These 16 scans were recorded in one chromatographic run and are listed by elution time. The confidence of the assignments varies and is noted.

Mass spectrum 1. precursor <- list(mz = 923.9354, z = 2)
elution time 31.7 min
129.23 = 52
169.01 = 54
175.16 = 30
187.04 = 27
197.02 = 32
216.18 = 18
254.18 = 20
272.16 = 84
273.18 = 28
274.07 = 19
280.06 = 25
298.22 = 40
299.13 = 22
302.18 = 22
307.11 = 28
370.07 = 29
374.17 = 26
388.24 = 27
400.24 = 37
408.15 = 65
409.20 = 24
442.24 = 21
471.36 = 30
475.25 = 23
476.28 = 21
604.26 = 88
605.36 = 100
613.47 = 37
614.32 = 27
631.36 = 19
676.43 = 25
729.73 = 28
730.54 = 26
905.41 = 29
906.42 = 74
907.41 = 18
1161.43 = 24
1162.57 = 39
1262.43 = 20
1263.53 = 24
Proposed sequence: ATSEQSAREDALAEDPR isolated at M+1
Match confidence: 50%
Observed mass: 1845.856 Da (M+1 peak)
Explained peaks:
175.16 y1
254.18 y2-H2O
272.16 y2
370.07 y3-NH3
604.26 b6
729.73 y13(2+)

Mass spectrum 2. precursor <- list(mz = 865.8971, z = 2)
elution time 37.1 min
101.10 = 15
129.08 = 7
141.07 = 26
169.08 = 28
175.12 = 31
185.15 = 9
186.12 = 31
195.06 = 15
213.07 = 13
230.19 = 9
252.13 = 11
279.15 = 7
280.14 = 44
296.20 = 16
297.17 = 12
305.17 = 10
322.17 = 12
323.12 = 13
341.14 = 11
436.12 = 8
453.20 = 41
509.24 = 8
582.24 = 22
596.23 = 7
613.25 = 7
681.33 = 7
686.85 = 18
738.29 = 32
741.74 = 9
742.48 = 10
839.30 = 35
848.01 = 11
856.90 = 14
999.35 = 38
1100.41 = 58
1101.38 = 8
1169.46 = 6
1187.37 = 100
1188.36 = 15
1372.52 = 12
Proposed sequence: ETQK[Carbamidomethyl]STC[Carbamidomethyl]TGVEMFR
Match confidence: 90%
Modifications: carbamidomethylation on K4 and carbamidomethylation on C7
Chemical formula: C70H115N21O26S2
Precursor mass error: +1.9 ppm
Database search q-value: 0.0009
Observed mass: 1729.780 Da
Explained peaks:
175.12 y1
213.07 b2-H2O
305.17 y2-NH3
322.17 y2
341.14 b3-H2O
436.12 y3-NH3
453.20 y3
582.24 y4
613.25 b5-H2O
681.33 y5
686.85 y11(2+)
738.29 y6
741.74 y12-H2O(2+)
839.30 y7
856.90 precursor-H2O(2+)
999.35 y8
1100.41 y9
1101.38 y9 M+1
1169.46 y10-H2O
1187.37 y10
1188.36 y10 M+1
1372.52 y11

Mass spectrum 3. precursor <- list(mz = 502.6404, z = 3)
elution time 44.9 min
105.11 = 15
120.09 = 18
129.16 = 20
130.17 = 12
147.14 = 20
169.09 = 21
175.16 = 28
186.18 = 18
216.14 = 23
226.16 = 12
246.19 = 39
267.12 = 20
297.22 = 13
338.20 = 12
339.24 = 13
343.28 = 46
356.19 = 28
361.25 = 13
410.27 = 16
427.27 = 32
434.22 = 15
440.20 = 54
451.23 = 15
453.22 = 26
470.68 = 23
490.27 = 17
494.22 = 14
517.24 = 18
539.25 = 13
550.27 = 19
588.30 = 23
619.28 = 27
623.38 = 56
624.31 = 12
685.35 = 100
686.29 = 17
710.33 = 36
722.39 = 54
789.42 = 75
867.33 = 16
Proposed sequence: VAK[Carbamidomethyl]APVVVPAGVDVK
Match confidence: 70%
Observed mass: 1504.899 Da
Explained peaks:
129.16 y1-H2O
147.14 y1
246.19 y2
338.20 b3-H2O
339.24 b3-NH3
343.28 y7(2+)
356.19 b3
361.25 y3
410.27 b4-NH3
427.27 b4
451.23 b9-NH3(2+) or b9-H2O(2+)
517.24 y5
588.30 y6
623.38 b6
624.31 b6 M+1
685.35 y7
686.29 y7 M+1
722.39 b7

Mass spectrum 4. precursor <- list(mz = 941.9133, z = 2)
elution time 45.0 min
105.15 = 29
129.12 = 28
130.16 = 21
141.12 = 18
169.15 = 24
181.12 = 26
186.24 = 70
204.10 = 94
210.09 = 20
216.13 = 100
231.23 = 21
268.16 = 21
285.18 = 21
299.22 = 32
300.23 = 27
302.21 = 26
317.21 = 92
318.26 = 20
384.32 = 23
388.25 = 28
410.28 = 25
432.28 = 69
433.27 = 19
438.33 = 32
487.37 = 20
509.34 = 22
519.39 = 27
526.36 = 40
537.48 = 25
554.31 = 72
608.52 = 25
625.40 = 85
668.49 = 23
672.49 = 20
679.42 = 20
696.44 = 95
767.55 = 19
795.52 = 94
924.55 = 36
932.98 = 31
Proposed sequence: SQTEANSM[Oxidation]DENNLDIGK isolated at M+1
Match confidence: 60%
Observed mass: 1881.812 Da (M+1 peak)
Explained peaks:
129.12 y1-H2O
186.24 y2-H2O
204.10 y2
216.13 b2
299.22 y3-H2O or b3-H2O
317.21 y3 or b3
432.28 y4
433.27 y4 M+1
509.34 y9(2+)

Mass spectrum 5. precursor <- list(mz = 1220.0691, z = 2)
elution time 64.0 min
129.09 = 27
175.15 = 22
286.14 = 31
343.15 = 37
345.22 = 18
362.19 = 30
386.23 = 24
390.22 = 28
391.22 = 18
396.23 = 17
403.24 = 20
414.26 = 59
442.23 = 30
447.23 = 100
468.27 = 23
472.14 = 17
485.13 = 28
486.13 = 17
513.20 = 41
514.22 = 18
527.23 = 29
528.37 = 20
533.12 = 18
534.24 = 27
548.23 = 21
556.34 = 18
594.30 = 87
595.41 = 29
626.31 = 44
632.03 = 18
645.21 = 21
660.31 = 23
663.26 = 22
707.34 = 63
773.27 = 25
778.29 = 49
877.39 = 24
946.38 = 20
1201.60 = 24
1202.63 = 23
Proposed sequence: KTAIC[Carbamidomethyl]GTDVHIYNWDDWSQK isolated at M+2
Match confidence: 90%
Modifications: carbamidomethylation on C5
Chemical formula: C108H157N29O34S
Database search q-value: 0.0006
Observed mass: 2438.124 Da (M+2 peak)
Explained peaks:
129.09 y1-H2O
345.22 y3-NH3
362.19 y3
386.23 a4
396.23 b4-H2O
414.26 b4
548.23 y4
556.34 b5-H2O
645.21 y5-H2O
663.26 y5
778.29 y6
946.38 b9

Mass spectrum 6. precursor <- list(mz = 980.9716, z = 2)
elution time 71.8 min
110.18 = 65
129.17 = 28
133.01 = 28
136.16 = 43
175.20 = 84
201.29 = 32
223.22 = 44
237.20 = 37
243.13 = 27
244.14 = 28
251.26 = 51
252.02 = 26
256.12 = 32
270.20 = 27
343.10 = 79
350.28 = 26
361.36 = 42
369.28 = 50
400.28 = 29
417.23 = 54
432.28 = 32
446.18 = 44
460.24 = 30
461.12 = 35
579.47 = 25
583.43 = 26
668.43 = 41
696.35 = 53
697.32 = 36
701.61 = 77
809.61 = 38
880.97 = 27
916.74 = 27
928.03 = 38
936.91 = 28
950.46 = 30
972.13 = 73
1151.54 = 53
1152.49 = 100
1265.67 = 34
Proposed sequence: ISC[Carbamidomethyl]VVHIGDGEFNDIER isolated at M+1
Match confidence: 95%
Not ruled out: ISC[Carbamidomethyl]VVHIGDGEFN[Deamidated]DIER (prob. 5%)
The extra dalton could be deamidation or an isotope peak.
Modifications: carbamidomethylation on C3
Chemical formula: C83H130N24O29S
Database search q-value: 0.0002
Observed mass: 1959.929 Da (M+1 peak)
Explained peaks, taking the likeliest candidate:
110.18 immonium H
175.20 y1
201.29 b2
343.10 b3-H2O
361.36 b3
400.28 y3-NH3
417.23 y3
432.28 a4
460.24 b4
668.43 a6
696.35 b6
701.61 y12(2+)
809.61 b7
1151.54 y10

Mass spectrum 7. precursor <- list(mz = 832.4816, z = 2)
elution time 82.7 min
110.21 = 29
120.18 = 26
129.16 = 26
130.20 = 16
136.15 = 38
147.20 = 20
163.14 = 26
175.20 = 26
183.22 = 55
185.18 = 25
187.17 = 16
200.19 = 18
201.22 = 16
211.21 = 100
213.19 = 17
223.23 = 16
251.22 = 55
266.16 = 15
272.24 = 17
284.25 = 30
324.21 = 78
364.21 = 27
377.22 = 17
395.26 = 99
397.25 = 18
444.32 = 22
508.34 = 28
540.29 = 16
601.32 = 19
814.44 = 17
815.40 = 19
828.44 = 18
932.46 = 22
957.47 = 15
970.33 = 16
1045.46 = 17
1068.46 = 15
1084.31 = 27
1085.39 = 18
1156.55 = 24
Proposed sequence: [Delta:H(2)C(2)]-LAIALAQEGGIGFIHK
Match confidence: 85%
Modifications: an acetaldehyde adduct on the N-terminus
Precursor mass error: +1.8 ppm
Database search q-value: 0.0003
Observed mass: 1662.949 Da
Explained peaks:
110.21 immonium H
120.18 immonium F
129.16 y1-H2O
147.20 y1
183.22 a2
211.21 b2
266.16 y2-H2O
284.25 y2
324.21 b3
377.22 b4-H2O
395.26 b4
397.25 y3
508.34 b5
601.32 y5
828.44 y8
932.46 b10-H2O
957.47 y9
1068.46 y10-NH3
1156.55 y11

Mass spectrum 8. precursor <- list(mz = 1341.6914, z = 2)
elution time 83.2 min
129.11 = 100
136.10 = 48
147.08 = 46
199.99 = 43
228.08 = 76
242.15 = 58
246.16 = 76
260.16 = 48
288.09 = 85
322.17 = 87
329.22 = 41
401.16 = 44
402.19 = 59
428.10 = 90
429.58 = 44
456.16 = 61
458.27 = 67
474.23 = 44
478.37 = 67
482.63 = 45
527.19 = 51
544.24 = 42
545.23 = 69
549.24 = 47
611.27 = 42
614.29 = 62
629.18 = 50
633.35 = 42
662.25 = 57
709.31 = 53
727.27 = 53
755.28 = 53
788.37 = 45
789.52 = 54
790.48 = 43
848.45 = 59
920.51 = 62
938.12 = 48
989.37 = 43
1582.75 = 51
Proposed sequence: STGVEASIQVKPSYGLTDGEIASMIK isolated at M+1
Match confidence: 90%
Modifications: none
Chemical formula: C116H193N29O41S
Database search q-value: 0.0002
Observed mass: 2681.368 Da (M+1 peak)
Explained peaks:
129.11 y1-H2O
136.10 immonium Y
147.08 y1
228.08 b3-H2O
242.15 y2-H2O
246.16 b3
260.16 y2
456.16 b5-H2O
474.23 b5
478.37 y4
527.19 b6-H2O
545.23 b6
549.24 y5
614.29 b7-H2O
662.25 y6
727.27 b8-H2O
848.45 y8

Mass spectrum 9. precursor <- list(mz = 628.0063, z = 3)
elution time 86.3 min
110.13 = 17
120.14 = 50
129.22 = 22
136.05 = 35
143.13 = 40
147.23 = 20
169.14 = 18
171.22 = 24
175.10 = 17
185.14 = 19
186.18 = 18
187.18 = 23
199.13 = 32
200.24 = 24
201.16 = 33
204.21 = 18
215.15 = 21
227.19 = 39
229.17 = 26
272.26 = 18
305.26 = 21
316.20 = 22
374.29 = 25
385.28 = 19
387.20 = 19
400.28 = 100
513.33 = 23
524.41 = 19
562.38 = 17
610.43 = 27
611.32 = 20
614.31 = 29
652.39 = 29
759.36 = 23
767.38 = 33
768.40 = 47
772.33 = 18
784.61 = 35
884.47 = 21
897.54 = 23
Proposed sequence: AVGEELC[Carbamidomethyl]PQ[Deamidated]LGLTIPVGK
Match confidence: 95%
Modifications: carbamidomethylation on C7 and deamidation on Q9
Chemical formula: C83H140N20O27S
Precursor mass error: +2.8 ppm
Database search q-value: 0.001
Observed mass: 1880.997 Da
Explained peaks:
129.22 y1-H2O
143.13 a2
147.23 y1
171.22 b2
187.18 y2-NH3
204.21 y2
400.28 y4
513.33 y5
562.38 y11(2+)
614.31 y6
759.36 b7
784.61 y8
897.54 y9

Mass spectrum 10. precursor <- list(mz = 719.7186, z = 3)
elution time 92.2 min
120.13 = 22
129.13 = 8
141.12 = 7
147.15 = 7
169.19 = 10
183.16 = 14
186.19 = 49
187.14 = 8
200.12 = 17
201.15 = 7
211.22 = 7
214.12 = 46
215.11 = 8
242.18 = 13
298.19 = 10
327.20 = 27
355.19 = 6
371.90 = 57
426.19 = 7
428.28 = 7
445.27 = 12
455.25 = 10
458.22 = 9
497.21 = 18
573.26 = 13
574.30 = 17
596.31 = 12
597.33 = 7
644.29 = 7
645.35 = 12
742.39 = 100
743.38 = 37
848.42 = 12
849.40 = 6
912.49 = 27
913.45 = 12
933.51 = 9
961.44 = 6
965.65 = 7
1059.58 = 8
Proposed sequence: NVLQPIGW[Trp->Kynurenin]DAFGLPAEGAAVK
Match confidence: 80%
Observed mass: 2156.134 Da
Explained peaks:
120.13 immonium F
129.13 y1-H2O
147.15 y1
186.19 a2
214.12 b2
327.20 b3
371.90 y8(2+)
445.27 y5
455.25 b4
574.30 y6
645.35 y7
742.39 y8
743.38 y8 M+1
848.42 b16-H2O(2+) or b16-NH3(2+)
912.49 b8 or y10
1059.58 y11

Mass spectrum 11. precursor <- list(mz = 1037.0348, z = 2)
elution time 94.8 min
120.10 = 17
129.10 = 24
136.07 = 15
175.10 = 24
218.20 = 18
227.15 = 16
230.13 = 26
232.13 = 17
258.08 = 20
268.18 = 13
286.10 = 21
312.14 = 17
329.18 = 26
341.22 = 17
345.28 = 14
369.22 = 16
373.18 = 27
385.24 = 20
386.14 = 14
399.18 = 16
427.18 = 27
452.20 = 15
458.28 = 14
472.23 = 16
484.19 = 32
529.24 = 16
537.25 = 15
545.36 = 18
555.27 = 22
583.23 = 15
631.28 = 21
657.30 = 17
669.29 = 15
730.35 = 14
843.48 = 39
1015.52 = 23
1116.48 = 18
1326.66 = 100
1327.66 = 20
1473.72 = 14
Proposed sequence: none found
Observed mass: 2072.055 Da

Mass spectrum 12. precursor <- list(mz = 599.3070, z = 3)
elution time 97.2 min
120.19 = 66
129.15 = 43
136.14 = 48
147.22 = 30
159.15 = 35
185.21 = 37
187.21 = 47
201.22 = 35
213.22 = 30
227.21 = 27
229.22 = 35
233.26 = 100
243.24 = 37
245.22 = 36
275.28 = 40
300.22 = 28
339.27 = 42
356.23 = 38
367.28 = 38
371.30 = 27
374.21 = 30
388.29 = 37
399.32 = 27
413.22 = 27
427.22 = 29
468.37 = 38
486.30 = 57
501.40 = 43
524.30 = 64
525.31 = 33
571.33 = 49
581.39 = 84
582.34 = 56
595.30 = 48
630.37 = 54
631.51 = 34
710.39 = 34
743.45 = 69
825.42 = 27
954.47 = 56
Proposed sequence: ISWAIARDGDYGETIK isolated at M+1
Match confidence: 75%
Not ruled out: DIKPFMVADALADFSR (prob. 10%)
More than one peptide fits the precursor and some of the fragments.
Observed mass: 1794.899 Da (M+1 peak)
Explained peaks, taking the likeliest candidate:
129.15 y1-H2O
136.14 immonium Y
147.22 y1
159.15 immonium W
201.22 b2
413.22 y7(2+)
571.33 b5
710.39 y6
825.42 y7

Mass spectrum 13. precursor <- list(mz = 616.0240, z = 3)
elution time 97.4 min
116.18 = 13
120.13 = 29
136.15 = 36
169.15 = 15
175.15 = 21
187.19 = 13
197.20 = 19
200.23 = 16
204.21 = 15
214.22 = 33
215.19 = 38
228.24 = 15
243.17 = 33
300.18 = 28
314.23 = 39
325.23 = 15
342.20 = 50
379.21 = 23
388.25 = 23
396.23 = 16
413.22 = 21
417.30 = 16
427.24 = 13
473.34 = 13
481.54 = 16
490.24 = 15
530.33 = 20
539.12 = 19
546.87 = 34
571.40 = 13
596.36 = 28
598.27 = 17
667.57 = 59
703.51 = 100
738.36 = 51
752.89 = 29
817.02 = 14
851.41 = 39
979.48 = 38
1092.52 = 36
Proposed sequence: VNQVAE[Methyl]VLQLAHLLER
Match confidence: 85%
Modifications: methylation on E6
Chemical formula: C82H140N24O24
Precursor mass error: +1.6 ppm
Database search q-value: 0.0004
Observed mass: 1845.050 Da
Explained peaks:
175.15 y1
197.20 b2-NH3
214.22 b2
314.23 a3
325.23 b3-NH3
342.20 b3
413.22 a4
417.30 y3
490.24 y8(2+)
530.33 y4
546.87 y9(2+)
596.36 y10(2+)
667.57 y5
703.51 y12(2+)
738.36 y6
752.89 y13(2+)
817.02 y14(2+)
851.41 y7
979.48 y8
1092.52 y9

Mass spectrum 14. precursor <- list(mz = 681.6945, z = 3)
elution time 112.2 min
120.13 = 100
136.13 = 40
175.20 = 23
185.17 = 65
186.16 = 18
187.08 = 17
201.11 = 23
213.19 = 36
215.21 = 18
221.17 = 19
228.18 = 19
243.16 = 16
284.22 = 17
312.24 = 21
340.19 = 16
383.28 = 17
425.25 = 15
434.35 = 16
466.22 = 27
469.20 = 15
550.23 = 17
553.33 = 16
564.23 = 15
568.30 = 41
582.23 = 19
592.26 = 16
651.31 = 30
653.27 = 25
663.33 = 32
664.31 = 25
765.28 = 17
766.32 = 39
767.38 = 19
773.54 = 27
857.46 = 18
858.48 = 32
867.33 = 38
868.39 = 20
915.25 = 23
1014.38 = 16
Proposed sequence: VTRELAAC[Carbamidomethyl]APHAIVSPGHR isolated at M+1
Match confidence: 80%
Observed mass: 2042.062 Da (M+1 peak)
Explained peaks:
175.20 y1
185.17 y3(2+)
201.11 b2
312.24 y2
340.19 b3-NH3
383.28 y7(2+)
466.22 y4
469.20 b4-NH3
553.33 y5
651.31 y12(2+)
765.28 y7

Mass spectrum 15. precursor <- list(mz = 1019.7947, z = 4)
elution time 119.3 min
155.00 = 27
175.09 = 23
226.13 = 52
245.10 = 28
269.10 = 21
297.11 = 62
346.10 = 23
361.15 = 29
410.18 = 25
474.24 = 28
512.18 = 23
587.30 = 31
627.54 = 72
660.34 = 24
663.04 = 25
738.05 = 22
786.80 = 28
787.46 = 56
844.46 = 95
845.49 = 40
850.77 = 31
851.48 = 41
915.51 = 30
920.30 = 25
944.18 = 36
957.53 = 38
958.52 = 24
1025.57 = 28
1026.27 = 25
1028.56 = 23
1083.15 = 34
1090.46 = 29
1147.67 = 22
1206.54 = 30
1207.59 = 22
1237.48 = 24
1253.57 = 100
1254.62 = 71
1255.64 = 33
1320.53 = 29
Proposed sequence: unassigned
Observed mass: 4075.150 Da

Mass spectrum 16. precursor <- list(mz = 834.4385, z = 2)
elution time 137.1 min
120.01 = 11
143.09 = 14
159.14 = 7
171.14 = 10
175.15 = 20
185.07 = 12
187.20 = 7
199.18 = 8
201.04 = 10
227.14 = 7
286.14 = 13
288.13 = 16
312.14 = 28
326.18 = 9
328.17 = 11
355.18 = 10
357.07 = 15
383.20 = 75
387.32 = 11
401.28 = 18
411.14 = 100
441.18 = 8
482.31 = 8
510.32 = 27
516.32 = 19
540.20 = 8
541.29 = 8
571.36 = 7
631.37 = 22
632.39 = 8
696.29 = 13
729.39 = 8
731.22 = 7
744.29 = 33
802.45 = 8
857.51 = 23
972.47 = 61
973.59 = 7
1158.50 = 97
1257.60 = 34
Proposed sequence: EE[Dehydrated]AVVWDILDEVIR
Match confidence: 45%
Not ruled out: E[Dehydrated]EAVVWDILDEVIR (prob. 45%)
Too few site-determining ions to place the modification firmly.
Observed mass: 1666.862 Da
Explained peaks, taking the likeliest candidate:
159.14 immonium W
175.15 y1
288.13 y2
312.14 b3
383.20 a4
387.32 y3
411.14 b4
482.31 a5
510.32 b5
516.32 y4
631.37 y5
632.39 y5 M+1
696.29 b6
744.29 y6
857.51 y7
972.47 y8
973.59 y8 M+1
1158.50 y9
1257.60 y10

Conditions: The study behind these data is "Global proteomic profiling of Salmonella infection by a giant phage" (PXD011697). The sample was sourced from Salmonella phage SPN3US. Experimental condition: material: cells; medium: M9CA medium with glucose. The proteins were cleaved with trypsin. Spectra from Orbitrap Fusion Lumos. Fragment masses are of low resolution, good to about 0.5 m/z.